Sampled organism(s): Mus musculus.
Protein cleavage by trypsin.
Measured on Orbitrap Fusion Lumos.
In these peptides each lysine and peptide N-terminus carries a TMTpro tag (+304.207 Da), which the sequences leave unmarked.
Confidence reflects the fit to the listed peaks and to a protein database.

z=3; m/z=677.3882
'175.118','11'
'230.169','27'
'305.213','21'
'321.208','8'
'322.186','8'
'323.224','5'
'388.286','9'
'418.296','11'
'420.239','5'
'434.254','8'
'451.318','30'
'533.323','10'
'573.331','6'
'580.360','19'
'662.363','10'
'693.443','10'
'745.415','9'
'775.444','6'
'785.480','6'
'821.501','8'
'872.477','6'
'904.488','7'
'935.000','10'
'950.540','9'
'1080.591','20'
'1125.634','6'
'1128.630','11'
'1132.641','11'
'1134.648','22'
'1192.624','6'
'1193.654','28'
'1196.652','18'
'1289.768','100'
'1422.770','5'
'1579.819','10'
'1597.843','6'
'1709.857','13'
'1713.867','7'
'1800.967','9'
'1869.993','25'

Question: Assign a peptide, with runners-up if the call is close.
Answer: EVLRYDEGAIEK [high]

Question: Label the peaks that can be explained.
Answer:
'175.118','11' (unassigned)
'230.169','27' (unassigned)
'305.213','21' (tag ion)
'321.208','8' (unassigned)
'322.186','8' (unassigned)
'323.224','5' (unassigned)
'388.286','9' (unassigned)
'418.296','11' (unassigned)
'420.239','5' (unassigned)
'434.254','8' (b1)
'451.318','30' (y1)
'533.323','10' (b2)
'573.331','6' (unassigned)
'580.360','19' (y2)
'662.363','10' (unassigned)
'693.443','10' (y3)
'745.415','9' (unassigned)
'775.444','6' (unassigned)
'785.480','6' (b4-NH3)
'821.501','8' (y5)
'872.477','6' (unassigned)
'904.488','7' (unassigned)
'935.000','10' (unassigned)
'950.540','9' (y6)
'1080.591','20' (b6)
'1125.634','6' (unassigned)
'1128.630','11' (unassigned)
'1132.641','11' (unassigned)
'1134.648','22' (unassigned)
'1192.624','6' (unassigned)
'1193.654','28' (unassigned)
'1196.652','18' (unassigned)
'1289.768','100' (unassigned)
'1422.770','5' (unassigned)
'1579.819','10' (b11)
'1597.843','6' (unassigned)
'1709.857','13' (unassigned)
'1713.867','7' (unassigned)
'1800.967','9' (unassigned)
'1869.993','25' (unassigned)

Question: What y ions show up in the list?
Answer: y1, y2, y3, y5 and y6.